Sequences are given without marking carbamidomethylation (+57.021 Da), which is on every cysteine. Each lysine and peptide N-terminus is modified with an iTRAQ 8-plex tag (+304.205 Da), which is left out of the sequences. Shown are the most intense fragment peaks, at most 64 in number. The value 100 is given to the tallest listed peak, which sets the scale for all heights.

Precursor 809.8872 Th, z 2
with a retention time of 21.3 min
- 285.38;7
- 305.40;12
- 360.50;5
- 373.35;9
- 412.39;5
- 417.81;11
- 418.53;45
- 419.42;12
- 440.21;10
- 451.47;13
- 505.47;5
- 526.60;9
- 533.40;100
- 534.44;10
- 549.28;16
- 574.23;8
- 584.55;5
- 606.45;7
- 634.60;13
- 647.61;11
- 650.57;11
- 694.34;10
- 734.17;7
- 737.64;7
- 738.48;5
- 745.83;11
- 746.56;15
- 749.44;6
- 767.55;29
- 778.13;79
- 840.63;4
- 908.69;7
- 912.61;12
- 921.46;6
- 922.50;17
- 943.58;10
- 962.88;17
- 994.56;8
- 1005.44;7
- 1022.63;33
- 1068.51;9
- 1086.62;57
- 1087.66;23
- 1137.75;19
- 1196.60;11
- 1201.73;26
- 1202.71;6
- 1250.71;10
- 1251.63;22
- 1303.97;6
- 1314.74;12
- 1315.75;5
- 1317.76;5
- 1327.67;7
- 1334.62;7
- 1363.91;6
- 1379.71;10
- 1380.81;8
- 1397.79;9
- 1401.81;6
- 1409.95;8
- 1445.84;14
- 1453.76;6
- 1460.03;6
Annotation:
549.28  y4
650.57  y5
1086.62  y9
1201.73  y10
418.53  b1
533.40  b2
634.60  b3
1068.51  y9-H2O
505.47  a2
606.45  a3
840.63  a5
419.42  b1 13C
534.44  b2 13C
1087.66  y9 13C
Assignment: LDTM(ox)STTCVDR (prob. 98%)
Modifications: oxidation on M4
Molecular formula: C57[13C]7H111N18[15N]O25S2
Precursor mass error: -2.9 ppm
Share of listed intensity explained: 37%
Backbone bonds with an ion: 5 of 10
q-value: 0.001
Source protein: Nuclear cap-binding protein subunit 1 (Ncbp1, Q56A27)
Observed mass: 1617.760 Da

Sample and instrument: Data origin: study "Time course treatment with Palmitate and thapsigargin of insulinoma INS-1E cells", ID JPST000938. Sample species: Rattus rattus. The sample: material: INS-1E insulinoma cells; strain: INS-1E. Digest: trypsin. The instrument in this experiment was LTQ Orbitrap Velos; ions were fragmented by CID. Expect fragment mass errors of up to 0.5 m/z.